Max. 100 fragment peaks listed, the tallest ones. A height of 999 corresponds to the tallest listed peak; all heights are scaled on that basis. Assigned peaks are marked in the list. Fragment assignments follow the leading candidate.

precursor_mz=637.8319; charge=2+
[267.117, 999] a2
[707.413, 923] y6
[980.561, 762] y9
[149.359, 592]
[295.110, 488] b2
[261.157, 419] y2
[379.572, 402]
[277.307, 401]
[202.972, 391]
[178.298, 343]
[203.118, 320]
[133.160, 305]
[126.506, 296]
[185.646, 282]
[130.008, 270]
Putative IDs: {"M(ox)FTTAPHLVNK": "probable, 90%"}
Molecular formula: C57H91N15O16S
Error: +0.3 ppm
Backbone bonds with an ion: 3 of 10
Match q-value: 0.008
Taxon: Zalophus californianus
Neutral mass: 1273.649 Da
Order not fixed by the main ion series: M1-F2, T3-A5, P6-V9, N10-K11

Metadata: Sample species: Zalophus californianus. Sample details: material: plasma, undepleted. The peptides result from digestion with trypsin. Mass spectrometer: Orbitrap Fusion Lumos.